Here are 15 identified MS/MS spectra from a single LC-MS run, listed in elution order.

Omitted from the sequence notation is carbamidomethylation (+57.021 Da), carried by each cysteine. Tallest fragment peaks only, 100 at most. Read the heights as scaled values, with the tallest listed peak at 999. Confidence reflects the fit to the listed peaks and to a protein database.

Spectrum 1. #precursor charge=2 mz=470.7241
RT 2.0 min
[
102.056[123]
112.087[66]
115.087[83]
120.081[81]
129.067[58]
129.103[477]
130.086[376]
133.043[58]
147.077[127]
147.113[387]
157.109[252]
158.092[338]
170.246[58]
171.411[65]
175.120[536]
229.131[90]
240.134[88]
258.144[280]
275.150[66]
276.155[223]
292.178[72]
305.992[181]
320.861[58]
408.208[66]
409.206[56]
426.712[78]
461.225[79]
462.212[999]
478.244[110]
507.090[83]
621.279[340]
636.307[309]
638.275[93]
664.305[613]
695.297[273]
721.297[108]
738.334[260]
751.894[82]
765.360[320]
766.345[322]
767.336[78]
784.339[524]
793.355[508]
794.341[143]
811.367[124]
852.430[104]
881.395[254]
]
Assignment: RYSACGAR, probability 0.99
Chemical formula: C37H61N15O12S
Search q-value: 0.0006
From protein: Aminotransferase (aspB, Q18BK6)
Observed mass: 939.434 Da
Peak identities:
112.087 Imm-R-NH3
133.043 Imm-C(cam)
157.109 y1-H2O
158.092 y1-NH3
175.120 y1
229.131 y2-NH3
292.178 a2
462.212 precursor-NH3++
478.244 b4
621.279 y6
638.275 b5
695.297 b6
738.334 a7
766.345 b7
784.339 y7

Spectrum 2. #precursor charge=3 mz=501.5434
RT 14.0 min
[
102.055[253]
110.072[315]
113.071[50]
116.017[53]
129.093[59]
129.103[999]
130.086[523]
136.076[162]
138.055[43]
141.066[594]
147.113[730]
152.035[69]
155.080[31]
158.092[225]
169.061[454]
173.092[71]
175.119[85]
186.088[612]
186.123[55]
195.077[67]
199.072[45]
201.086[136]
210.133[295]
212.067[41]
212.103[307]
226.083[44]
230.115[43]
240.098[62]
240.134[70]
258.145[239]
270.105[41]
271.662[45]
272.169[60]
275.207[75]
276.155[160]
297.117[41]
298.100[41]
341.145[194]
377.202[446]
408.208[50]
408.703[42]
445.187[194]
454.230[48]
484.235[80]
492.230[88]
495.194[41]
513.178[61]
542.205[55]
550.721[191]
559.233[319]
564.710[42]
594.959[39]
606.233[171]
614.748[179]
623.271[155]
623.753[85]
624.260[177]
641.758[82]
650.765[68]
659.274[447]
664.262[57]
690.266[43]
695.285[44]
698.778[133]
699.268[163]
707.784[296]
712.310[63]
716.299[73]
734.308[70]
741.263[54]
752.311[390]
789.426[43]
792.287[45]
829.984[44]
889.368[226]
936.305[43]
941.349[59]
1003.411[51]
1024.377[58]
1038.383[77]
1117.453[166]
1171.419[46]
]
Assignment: ANAENNHEMDTEK, probability 0.99
Chemical formula: C58H91N19O26S
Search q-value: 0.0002
From protein: Large ribosomal subunit protein uL22 (rplV, Q18CG1)
Observed mass: 1501.608 Da
Peak identities:
102.055 Imm-E
110.072 Imm-H
129.103 y1-H2O
130.086 y1-NH3
147.113 y1
158.092 a2
169.061 b2-NH3
173.092 internal AE-CO
186.088 b2
201.086 internal AE
240.098 b3-NH3
258.145 y2-H2O
276.155 y2
377.202 y3
445.187 y7++
492.230 y4
495.194 internal ENNH
513.178 internal HEMD
550.721 y9-NH3++
559.233 y9++
614.748 y10-H2O++
623.271 y5
623.753 y10++
650.765 y11-NH3++
659.274 y11++
707.784 y12-NH3++
716.299 y12++
734.308 y6-H2O
752.311 y6
889.368 y7
1003.411 y8
1117.453 y9

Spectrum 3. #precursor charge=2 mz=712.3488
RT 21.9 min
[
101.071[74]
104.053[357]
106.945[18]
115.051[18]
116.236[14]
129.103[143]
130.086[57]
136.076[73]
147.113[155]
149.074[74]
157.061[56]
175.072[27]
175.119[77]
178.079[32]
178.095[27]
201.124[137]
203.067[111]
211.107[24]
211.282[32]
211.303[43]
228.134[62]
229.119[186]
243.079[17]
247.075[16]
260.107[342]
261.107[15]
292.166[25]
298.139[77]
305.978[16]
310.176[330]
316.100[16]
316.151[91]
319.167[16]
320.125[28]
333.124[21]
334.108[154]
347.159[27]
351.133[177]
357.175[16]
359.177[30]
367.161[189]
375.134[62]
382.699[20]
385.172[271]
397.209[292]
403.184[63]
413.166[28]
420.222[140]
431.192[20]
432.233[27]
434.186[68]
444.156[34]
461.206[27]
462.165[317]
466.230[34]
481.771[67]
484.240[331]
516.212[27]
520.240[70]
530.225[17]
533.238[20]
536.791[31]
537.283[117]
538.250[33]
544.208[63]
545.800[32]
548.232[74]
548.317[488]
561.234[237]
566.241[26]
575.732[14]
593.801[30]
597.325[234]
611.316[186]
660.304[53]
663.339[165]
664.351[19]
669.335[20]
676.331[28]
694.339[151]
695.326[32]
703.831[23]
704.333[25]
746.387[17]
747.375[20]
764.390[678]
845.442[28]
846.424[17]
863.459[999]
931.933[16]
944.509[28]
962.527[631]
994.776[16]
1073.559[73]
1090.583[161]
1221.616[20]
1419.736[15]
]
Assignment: SDMQVVTDKGSTR, probability 0.99
Chemical formula: C56H98N18O23S
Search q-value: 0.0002
From protein: Nitroreductase-family protein (CD630_11250, Q18AY4)
Observed mass: 1422.683 Da
Peak identities:
101.071 Imm-Q
104.053 Imm-M
175.072 a2
175.119 y1
201.124 internal VT
203.067 b2
228.134 internal QV
247.075 internal DM
260.107 internal MQ
298.139 internal VTD-H2O
316.100 b3-H2O
316.151 internal VTD
334.108 b3
359.177 internal MQV
375.134 internal DMQ
382.699 y7++
420.222 y4
432.233 y8++
444.156 b4-H2O
462.165 b4
481.771 y9++
533.238 a5
536.791 y10-H2O++
537.283 y10-NH3++
544.208 b5-NH3
545.800 y10++
548.317 y5
561.234 b5
611.316 y11++
660.304 b6
663.339 y6
703.831 precursor-NH3++
704.333 precursor-NH3++ M+1
746.387 y7-H2O
764.390 y7
845.442 y8-H2O
846.424 y8-NH3
863.459 y8
944.509 y9-H2O
962.527 y9
1073.559 y10-NH3
1090.583 y10
1221.616 y11

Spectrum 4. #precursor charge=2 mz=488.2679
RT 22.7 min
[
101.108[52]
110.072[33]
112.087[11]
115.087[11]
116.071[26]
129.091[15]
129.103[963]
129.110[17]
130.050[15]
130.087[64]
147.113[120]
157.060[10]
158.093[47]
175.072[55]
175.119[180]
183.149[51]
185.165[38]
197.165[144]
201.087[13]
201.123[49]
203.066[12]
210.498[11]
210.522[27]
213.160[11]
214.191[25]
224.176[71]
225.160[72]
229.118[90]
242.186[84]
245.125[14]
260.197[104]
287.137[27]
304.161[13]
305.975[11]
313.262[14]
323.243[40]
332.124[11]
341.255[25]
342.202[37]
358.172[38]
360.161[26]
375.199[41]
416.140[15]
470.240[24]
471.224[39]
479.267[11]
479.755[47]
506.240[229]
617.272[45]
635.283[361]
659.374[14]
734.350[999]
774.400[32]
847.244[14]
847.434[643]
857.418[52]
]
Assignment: KLVEMAER, probability 0.99
Chemical formula: C41H74N12O13S
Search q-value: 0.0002
From protein: Small, acid-soluble spore protein beta (sspB, Q17ZZ3)
Observed mass: 974.521 Da
Peak identities:
101.108 a1
112.087 Imm-R-NH3
158.093 y1-NH3
175.119 y1
185.165 internal LV-CO
201.087 internal AE
201.123 internal VE-CO
213.160 internal LV
214.191 a2
224.176 b2-H2O
225.160 b2-NH3
229.118 internal VE
242.186 b2
287.137 y2-NH3
304.161 y2
313.262 a3
323.243 b3-H2O
341.255 b3
342.202 internal LVE
358.172 y3-NH3
360.161 internal VEM
375.199 y3
479.267 precursor-H2O++
479.755 precursor-NH3++
506.240 y4
617.272 y5-H2O
635.283 y5
734.350 y6
847.434 y7

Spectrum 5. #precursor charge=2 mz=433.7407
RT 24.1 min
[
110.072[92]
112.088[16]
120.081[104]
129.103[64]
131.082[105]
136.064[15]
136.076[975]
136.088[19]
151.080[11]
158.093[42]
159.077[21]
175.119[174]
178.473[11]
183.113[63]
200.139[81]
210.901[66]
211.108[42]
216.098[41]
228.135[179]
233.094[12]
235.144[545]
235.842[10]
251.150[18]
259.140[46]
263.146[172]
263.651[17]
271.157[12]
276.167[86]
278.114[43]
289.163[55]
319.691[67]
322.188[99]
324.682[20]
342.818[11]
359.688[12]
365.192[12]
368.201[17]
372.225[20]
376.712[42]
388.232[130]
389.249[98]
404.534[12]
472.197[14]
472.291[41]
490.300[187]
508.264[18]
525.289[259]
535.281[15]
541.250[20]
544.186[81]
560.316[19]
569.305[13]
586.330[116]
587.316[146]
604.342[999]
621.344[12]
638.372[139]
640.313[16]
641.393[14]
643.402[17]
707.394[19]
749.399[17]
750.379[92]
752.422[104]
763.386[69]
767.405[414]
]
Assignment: VYNTLTR, probability 0.99
Chemical formula: C38H63N11O12
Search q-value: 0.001
From protein: Cysteine--tRNA ligase (cysS, Q18CD5)
Observed mass: 865.467 Da
Peak identities:
112.088 Imm-R-NH3
136.076 Imm-Y
158.093 y1-NH3
175.119 y1
216.098 internal NT
235.144 a2
259.140 y2-NH3
276.167 y2
278.114 internal YN
372.225 y3-NH3
389.249 y3
472.291 y4-H2O
490.300 y4
586.330 y5-H2O
587.316 y5-NH3
604.342 y5
749.399 y6-H2O
750.379 y6-NH3
767.405 y6

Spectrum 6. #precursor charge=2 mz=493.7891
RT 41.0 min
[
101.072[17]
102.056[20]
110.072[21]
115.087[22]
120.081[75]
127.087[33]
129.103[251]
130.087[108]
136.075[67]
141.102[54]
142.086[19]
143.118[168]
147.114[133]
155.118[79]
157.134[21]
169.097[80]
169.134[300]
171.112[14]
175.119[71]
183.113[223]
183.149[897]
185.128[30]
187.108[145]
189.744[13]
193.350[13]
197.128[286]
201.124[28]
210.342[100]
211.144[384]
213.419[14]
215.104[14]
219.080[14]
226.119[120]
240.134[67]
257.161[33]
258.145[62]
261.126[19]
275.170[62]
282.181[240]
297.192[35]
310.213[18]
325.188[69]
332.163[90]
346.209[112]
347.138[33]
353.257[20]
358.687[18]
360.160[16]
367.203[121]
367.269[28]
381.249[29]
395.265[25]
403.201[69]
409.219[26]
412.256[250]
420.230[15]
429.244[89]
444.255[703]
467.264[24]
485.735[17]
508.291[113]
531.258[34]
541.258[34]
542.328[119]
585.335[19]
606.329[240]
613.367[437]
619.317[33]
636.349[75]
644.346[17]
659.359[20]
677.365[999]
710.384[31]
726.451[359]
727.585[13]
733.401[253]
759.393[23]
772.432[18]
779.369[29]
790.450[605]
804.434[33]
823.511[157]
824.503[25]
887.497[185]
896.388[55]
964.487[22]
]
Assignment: VPLAIM(ox)AQK, probability 0.99
Chemical formula: C44H79N11O12S
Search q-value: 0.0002
From protein: Aldehyde-alcohol dehydrogenase (adhE1, Q184F6)
Observed mass: 985.564 Da
Peak identities:
101.072 Imm-Q
129.103 y1-H2O
130.087 y1-NH3
147.114 y1
169.134 a2
197.128 b2
257.161 y2-H2O
258.145 y2-NH3
275.170 y2
282.181 internal PLA
310.213 b3
332.163 internal AIM(ox)
346.209 y3
347.138 internal M(ox)AQ
353.257 a4
381.249 b4
395.265 internal PLAI
403.201 internal AIM(ox)A
412.256 y8-CH4SO++
429.244 y4-CH4SO
444.255 y8++
542.328 y5-CH4SO
606.329 y5
613.367 y6-CH4SO
677.365 y6
726.451 y7-CH4SO
790.450 y7
887.497 y8

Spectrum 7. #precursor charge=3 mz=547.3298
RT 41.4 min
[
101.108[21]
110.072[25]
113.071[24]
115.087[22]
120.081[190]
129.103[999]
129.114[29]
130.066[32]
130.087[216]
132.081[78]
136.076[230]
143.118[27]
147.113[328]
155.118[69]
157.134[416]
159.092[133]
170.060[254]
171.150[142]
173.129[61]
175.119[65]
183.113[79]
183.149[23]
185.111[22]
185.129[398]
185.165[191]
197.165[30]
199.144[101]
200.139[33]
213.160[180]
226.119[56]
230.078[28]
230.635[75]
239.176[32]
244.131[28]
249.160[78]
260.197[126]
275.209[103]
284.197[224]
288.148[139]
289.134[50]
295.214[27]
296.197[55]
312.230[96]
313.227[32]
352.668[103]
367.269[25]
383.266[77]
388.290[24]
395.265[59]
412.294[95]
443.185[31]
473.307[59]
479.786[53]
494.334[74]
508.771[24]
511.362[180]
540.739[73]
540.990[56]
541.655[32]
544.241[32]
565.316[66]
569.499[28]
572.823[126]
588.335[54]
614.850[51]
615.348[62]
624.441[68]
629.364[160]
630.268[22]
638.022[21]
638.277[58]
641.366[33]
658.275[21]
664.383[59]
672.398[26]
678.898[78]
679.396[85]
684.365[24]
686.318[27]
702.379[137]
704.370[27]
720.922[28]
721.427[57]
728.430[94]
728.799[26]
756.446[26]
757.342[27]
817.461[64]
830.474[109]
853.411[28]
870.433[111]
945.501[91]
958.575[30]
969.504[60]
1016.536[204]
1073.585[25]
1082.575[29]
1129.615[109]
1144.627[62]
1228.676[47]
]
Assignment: KALVVIADKNDNVIK, probability 0.99
Chemical formula: C73H130N20O22
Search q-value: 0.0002
From protein: Large ribosomal subunit protein uL4 (rplD, Q18CF9)
Observed mass: 1638.968 Da
Peak identities:
101.108 a1
129.103 y1-H2O
130.087 y1-NH3
147.113 y1
183.113 b2-NH3
200.139 b2
260.197 y2
284.197 internal ALV
295.214 b3-H2O
296.197 b3-NH3
312.230 internal LVV
313.227 b3
383.266 internal ALVV
395.265 b4-NH3
412.294 b4
473.307 y4
494.334 b5-NH3
508.771 y9++
511.362 b5
541.655 precursor-NH3+++
565.316 y10++
588.335 y5
614.850 y11++
615.348 y11++ M+1
624.441 b6
641.366 b12++
664.383 y12++
684.365 y6-H2O
702.379 y6
720.922 y13++
756.446 y14++
830.474 y7
945.501 y8
1016.536 y9
1129.615 y10
1228.676 y11

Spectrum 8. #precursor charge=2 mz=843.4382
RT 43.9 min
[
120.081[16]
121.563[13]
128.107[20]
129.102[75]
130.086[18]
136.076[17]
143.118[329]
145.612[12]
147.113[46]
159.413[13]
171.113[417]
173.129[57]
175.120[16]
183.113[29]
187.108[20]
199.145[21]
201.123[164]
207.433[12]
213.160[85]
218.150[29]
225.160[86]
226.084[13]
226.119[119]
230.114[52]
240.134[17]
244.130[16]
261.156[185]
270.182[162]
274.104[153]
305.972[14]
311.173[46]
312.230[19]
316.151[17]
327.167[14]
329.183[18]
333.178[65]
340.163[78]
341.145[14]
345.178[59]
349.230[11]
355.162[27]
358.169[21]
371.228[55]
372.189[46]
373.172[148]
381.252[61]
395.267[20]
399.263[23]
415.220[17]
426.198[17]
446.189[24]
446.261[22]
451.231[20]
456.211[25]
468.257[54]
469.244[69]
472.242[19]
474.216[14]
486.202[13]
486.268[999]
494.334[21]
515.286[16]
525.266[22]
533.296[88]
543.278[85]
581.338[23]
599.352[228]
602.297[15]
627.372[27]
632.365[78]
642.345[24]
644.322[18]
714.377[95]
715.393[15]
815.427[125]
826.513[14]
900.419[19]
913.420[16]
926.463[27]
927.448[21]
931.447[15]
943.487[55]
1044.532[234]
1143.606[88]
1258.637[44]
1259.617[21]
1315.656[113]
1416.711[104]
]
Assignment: AVVTGDVTQTDLPQNK, probability 0.99
Chemical formula: C71H120N20O27
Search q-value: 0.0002
From protein: PhoH-like protein (CD630_24411, Q182C7)
Observed mass: 1684.862 Da
Peak identities:
129.102 y1-H2O
130.086 y1-NH3
143.118 a2
147.113 y1
171.113 b2
173.129 internal VT-CO
183.113 internal VT-H2O
199.145 internal VV
201.123 internal VT
226.119 internal PQ
230.114 internal TQ
244.130 y2-NH3
261.156 y2
270.182 b3
274.104 internal TGD
311.173 internal VTQ-H2O
316.151 internal DVT
329.183 internal VTQ
340.163 internal PQN
371.228 b4
372.189 y3-NH3
373.172 internal VTGD
446.189 internal TQTD
468.257 y4-H2O
469.244 y4-NH3
472.242 y8++
486.268 y4
515.286 a6
525.266 b6-H2O
543.278 b6
599.352 y5
642.345 b7
714.377 y6
815.427 y7
926.463 y8-NH3
943.487 y8
1044.532 y9
1143.606 y10
1258.637 y11
1315.656 y12

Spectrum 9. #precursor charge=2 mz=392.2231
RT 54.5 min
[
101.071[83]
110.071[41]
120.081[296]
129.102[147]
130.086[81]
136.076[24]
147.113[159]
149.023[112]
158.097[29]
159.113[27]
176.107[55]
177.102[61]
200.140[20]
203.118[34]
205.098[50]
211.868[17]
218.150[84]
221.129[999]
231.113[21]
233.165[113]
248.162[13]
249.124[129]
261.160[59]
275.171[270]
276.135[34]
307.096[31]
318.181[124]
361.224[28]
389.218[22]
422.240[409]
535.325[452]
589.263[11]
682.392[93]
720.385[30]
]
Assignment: TFIFGAK, probability 0.99
Chemical formula: C39H58N8O9
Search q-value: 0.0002
From protein: Alpha-1,4 glucan phosphorylase (glgP, Q18A78)
Observed mass: 782.432 Da
Peak identities:
120.081 Imm-F
129.102 y1-H2O
130.086 y1-NH3
147.113 y1
177.102 internal FG-CO
200.140 y2-H2O
205.098 internal FG
218.150 y2
221.129 a2
231.113 b2-H2O
233.165 internal FI-CO
249.124 b2
261.160 internal FI
275.171 y3
276.135 internal FGA
318.181 internal IFG
389.218 internal IFGA
422.240 y4
535.325 y5
682.392 y6

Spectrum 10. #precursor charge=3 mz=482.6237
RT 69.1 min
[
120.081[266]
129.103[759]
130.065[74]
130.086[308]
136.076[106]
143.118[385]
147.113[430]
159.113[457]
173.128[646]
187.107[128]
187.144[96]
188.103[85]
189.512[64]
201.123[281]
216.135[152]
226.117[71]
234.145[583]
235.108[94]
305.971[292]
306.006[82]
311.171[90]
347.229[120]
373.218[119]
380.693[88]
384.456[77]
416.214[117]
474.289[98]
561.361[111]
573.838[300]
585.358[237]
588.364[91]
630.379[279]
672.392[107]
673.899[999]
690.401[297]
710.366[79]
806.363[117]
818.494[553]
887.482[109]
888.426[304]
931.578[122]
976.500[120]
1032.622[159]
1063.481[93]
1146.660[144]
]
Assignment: VSLNTIKETLLSK, probability 0.99
Chemical formula: C64H116N16O21
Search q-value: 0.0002
From protein: Methionine synthase (CD630_35960, Q181J6)
Observed mass: 1444.849 Da
Peak identities:
129.103 y1-H2O
130.086 y1-NH3
147.113 y1
159.113 a2
173.128 internal SL-CO
187.107 b2
201.123 internal SL
216.135 y2-H2O
234.145 y2
347.229 y3
416.214 internal SLNT
561.361 y5
573.838 y10++
630.379 y11++
672.392 y6-H2O
673.899 y12++
690.401 y6
818.494 y7
931.578 y8
1032.622 y9
1146.660 y10

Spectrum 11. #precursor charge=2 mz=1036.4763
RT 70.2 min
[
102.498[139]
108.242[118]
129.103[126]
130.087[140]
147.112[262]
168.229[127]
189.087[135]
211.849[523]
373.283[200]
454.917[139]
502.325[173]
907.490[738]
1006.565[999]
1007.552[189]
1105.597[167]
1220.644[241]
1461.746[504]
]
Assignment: SETSGDQM(ox)DVVNYQELLK, probability 0.90
Chemical formula: C86H138N22O35S
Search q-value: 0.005
From protein: Tellurite associated resistance protein (CD630_16390, Q186J3)
Observed mass: 2070.938 Da
Peak identities:
129.103 y1-H2O
130.087 y1-NH3
147.112 y1
189.087 a2
373.283 y3
502.325 y4
907.490 y7
1006.565 y8
1220.644 y10

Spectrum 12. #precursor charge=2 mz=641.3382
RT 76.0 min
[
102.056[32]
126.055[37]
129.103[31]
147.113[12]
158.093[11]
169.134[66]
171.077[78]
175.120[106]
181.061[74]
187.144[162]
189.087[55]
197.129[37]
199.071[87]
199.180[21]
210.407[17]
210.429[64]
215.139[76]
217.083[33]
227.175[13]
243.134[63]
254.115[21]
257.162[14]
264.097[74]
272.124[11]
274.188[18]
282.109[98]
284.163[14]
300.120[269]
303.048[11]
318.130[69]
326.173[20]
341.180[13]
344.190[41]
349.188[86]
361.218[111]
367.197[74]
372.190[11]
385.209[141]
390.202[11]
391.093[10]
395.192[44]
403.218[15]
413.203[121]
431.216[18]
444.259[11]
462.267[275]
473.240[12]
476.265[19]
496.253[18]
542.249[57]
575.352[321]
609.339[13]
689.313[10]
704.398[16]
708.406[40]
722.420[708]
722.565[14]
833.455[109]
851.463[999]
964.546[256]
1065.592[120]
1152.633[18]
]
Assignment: ESTIEFLTSVR, probability 0.99
Chemical formula: C56H92N14O20
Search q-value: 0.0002
From protein: Cytosol non-specific dipeptidase (pepD, Q189Q4)
Observed mass: 1280.662 Da
Peak identities:
102.056 a1
158.093 y1-NH3
175.120 y1
187.144 internal TI-CO
189.087 a2
197.129 internal TI-H2O
199.071 b2-H2O
215.139 internal TI
217.083 b2
243.134 internal IE
257.162 y2-NH3
274.188 y2
300.120 b3-H2O
318.130 b3
344.190 y3-NH3
361.218 y3
372.190 internal IEF-H2O
390.202 internal IEF
403.218 a4
413.203 b4-H2O
431.216 b4
444.259 y4-H2O
462.267 y4
542.249 b5-H2O
575.352 y5
689.313 b6-H2O
722.420 y6
833.455 y7-H2O
851.463 y7
964.546 y8
1065.592 y9
1152.633 y10

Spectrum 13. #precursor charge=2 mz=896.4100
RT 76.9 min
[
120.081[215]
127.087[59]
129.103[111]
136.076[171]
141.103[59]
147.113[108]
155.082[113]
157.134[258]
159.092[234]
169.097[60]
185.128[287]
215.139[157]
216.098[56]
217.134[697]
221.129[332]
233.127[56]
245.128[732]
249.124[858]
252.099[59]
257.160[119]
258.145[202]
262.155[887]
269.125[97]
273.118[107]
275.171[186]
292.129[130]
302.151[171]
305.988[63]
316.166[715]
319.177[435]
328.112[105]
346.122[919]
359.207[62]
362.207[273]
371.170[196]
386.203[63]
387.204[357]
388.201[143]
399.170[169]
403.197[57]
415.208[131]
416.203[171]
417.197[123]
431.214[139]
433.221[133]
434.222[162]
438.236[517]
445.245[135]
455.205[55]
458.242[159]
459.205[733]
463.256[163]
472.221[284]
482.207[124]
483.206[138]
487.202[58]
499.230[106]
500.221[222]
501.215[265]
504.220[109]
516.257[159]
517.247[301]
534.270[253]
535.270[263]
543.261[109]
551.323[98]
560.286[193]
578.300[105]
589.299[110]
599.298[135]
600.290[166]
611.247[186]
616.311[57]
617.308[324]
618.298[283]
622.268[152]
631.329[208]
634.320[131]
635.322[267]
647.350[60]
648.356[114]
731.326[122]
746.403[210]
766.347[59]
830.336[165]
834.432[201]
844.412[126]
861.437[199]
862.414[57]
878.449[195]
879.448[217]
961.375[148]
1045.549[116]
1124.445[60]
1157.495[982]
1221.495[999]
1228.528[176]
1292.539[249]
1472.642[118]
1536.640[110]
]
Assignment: AIAPFAPYMSEEM(ox)YR, probability 0.90
Chemical formula: C81H118N18O24S2
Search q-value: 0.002
From protein: Isoleucine--tRNA ligase (ileS, Q182V2)
Observed mass: 1790.805 Da
Peak identities:
120.081 Imm-F
136.076 Imm-Y
157.134 a2
185.128 b2
611.247 y9++
830.336 y6
961.375 y7
1124.445 y8
1157.495 y9-CH4SO
1221.495 y9
1228.528 y10-CH4SO
1292.539 y10
1536.640 y12

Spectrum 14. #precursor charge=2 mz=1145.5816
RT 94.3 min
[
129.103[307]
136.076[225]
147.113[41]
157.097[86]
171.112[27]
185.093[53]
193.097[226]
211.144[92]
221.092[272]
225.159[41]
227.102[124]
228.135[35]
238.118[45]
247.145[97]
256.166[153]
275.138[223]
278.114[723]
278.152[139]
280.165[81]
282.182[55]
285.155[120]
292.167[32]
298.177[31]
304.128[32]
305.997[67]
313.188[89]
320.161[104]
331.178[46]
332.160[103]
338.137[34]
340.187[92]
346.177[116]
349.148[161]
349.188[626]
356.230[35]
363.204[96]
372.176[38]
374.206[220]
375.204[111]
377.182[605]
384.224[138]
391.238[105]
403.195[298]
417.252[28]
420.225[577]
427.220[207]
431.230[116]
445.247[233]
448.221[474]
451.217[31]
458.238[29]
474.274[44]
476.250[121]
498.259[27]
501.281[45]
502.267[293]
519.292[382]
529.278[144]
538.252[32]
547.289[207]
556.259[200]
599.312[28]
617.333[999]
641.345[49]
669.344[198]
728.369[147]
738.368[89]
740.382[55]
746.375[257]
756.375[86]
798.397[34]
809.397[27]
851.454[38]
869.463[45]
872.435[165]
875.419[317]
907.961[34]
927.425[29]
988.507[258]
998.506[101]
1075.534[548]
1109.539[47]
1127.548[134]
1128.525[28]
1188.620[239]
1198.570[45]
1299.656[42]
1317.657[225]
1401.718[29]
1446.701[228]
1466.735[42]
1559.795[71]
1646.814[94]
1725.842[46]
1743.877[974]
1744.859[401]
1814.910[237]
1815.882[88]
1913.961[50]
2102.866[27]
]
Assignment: GYGVVAPSLEELSLEEPEIMK, probability 0.99
Chemical formula: C102H164N22O35S
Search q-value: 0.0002
From protein: Stage IV sporulation protein A (spoIVA, Q182W3)
Observed mass: 2289.149 Da
Peak identities:
129.103 y1-H2O
136.076 Imm-Y
147.113 y1
157.097 internal GV
171.112 internal VA
185.093 internal PS
193.097 a2
221.092 b2
227.102 internal EP
256.166 internal GVV
278.114 b3
278.152 y2
280.165 internal PSL-H2O
298.177 internal PSL
320.161 internal YGV
340.187 internal PEI
349.188 a4
372.176 internal LEE
374.206 y3-NH3
377.182 b4
391.238 y3
427.220 internal PSLE
458.238 b5-H2O
476.250 b5
502.267 y4-H2O
519.292 a6
529.278 b6-H2O
547.289 b6
556.259 internal PSLEE
617.333 y5
669.344 internal PSLEEL
728.369 y6-H2O
746.375 y6
872.435 y15++
875.419 y7
907.961 y16++
988.507 y8
998.506 y18-NH3++
1075.534 y9
1188.620 y10
1299.656 y11-H2O
1317.657 y11
1446.701 y12
1559.795 y13
1646.814 y14
1725.842 y15-H2O
1743.877 y15
1814.910 y16
1913.961 y17

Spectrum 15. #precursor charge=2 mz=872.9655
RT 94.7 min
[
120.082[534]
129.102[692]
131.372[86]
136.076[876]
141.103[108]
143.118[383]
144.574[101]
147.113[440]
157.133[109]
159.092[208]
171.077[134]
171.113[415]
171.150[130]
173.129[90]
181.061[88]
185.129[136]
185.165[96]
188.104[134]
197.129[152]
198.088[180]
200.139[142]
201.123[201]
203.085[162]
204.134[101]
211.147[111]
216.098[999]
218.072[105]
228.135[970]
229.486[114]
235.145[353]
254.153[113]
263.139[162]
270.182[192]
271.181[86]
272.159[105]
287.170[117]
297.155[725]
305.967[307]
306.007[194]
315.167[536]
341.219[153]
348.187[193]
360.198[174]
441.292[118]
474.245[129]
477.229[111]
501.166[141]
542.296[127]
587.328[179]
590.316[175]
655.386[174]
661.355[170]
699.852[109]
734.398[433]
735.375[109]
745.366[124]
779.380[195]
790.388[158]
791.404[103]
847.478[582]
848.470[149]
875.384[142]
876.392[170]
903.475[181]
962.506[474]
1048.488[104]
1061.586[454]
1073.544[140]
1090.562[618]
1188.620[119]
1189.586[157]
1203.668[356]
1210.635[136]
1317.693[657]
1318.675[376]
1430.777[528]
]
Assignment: NTVLNLQDLFLNNAR, probability 0.90
Chemical formula: C76H125N23O24
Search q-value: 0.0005
From protein: RNA-binding protein Hfq (hfq, Q187T2)
Observed mass: 1743.916 Da
Peak identities:
120.082 Imm-F
173.129 internal TV-CO
188.104 a2
198.088 b2-H2O
200.139 internal LN-CO
201.123 internal TV
216.098 b2
228.135 internal LN
287.170 a3
297.155 b3-H2O
315.167 b3
341.219 internal LNL
360.198 y3
474.245 y4
542.296 b5
587.328 y5
655.386 b6
734.398 y6
847.478 y7
962.506 y8
1073.544 y9-NH3
1090.562 y9
1203.668 y10
1317.693 y11
1430.777 y12

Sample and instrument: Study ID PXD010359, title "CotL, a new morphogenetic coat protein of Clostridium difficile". Sample from Clostridioides difficile 630. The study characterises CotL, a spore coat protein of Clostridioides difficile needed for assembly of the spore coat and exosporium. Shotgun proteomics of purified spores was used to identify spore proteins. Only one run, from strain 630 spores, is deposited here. Sample conditions: strain: 630; material: spores; extract: total spore proteins, urea 8 M. The digest was prepared with trypsin. Mass spectrometer Q Exactive HF, fragmentation HCD.